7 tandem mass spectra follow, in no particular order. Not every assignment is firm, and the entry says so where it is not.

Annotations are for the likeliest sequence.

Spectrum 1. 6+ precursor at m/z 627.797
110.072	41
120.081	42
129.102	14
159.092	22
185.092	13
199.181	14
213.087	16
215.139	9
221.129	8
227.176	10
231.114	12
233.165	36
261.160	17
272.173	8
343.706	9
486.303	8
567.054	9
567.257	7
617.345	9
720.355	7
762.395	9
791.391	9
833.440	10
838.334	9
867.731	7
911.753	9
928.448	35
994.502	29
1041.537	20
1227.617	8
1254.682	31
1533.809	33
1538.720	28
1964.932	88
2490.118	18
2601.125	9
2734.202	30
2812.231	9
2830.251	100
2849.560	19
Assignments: y2 272.17, y4 486.30, y5 617.35, y6 791.39, y7 928.45, y8 1041.54, y9 1227.62, y11 1538.72, y15 1964.93, y20 2490.12, y23 2830.25, b2 227.18, b6 762.40, b7 833.44, y21-NH3 2601.13, y23-H2O 2812.23, a2 199.18, internal PD-CO 185.09, internal PD 213.09, internal TI 215.14, internal LF-CO 233.17, internal LF 261.16, imm(H) 110.07, imm(F) 120.08, imm(W) 159.09
Candidate peptides:
1) ILFAWMAVPDQDEGSHPTIDC[+71.0371]HWIHC[+71.0371]MTLPR - 90%

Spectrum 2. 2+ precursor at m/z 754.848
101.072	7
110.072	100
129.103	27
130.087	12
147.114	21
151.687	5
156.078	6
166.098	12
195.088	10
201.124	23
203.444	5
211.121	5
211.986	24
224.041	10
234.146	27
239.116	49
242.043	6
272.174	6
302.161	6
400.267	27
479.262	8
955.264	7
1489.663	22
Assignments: no ion series assigned
Candidate peptides: unassigned

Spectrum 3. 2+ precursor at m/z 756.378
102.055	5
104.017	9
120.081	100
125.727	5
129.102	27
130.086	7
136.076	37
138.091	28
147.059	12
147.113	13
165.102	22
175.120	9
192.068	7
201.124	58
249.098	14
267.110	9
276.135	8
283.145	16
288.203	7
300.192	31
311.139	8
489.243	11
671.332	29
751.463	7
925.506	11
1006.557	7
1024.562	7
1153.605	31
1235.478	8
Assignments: no ion series assigned
Candidate peptides: no peptide assigned

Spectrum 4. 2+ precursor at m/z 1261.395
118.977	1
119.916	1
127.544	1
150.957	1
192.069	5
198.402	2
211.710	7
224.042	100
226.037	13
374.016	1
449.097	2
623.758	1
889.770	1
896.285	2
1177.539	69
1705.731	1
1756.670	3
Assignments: no ion series assigned
Candidate peptides: unassigned

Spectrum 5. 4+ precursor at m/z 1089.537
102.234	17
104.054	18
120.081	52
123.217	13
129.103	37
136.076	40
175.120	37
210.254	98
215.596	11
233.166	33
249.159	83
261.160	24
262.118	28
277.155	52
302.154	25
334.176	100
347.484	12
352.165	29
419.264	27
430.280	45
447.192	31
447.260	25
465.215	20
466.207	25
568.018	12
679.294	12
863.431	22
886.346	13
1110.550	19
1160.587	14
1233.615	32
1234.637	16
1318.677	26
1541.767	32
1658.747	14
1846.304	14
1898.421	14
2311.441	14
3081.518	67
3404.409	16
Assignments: y1 175.12, y4 430.28, y20 2+ 1110.55, y22 2+ 1233.62, y24 2+ 1318.68, y28 2+ 1541.77, b2 277.16, b3 334.18, b4 447.26, a2 249.16, a4 419.26, internal IF-CO 233.17, internal IF 261.16, internal NF 262.12, internal GIM 302.15, internal FFG 352.17, internal NFFG 466.21, imm(M) 104.05, imm(F) 120.08, imm(Y) 136.08
Candidate peptides:
1) YIGIMMNFFGVPSFDGIFVEGHNAEPDKAQQIKEDAIAR - 60%

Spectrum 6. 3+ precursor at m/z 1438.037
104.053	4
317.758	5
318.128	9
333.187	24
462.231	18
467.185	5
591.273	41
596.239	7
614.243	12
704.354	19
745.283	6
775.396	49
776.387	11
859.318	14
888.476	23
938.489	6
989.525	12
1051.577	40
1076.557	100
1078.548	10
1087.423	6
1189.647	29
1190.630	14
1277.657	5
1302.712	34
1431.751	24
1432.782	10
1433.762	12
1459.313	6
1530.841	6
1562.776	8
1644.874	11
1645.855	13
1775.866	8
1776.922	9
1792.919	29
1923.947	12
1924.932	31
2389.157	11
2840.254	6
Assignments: y3 333.19, y4 462.23, y5 591.27, y6 704.35, y7 775.40, y8 888.48, y9 989.53, y10 1076.56, y11 1189.65, y12 1302.71, y13 1431.75, y14 1530.84, y15 1644.87, y22 2389.16, b3 318.13, b9 938.49, b10 1051.58, b12 1277.66, b14 1433.76, b15 1562.78, b17 1792.92, b18 1923.95, internal PGDNTE 614.24, imm(M) 104.05
Candidate peptides:
1) TTDVTGIIHLPEGVEMVMPGDNTEMNVELISTIAIEEGTR - 99%
PTMs: none
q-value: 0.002

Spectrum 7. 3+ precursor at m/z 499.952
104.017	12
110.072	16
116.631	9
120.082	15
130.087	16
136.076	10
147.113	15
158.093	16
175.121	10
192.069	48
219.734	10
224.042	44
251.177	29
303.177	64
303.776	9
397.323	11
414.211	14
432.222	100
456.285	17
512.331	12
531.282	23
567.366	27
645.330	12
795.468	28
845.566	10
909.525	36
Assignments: no ion series assigned
Candidate peptides: unknown

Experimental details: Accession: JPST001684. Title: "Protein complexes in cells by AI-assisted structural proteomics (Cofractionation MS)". Taxon: Bacillus subtilis subsp. subtilis str. 168. The protein sample was treated with trypsin for digestion. The data come from Q Exactive.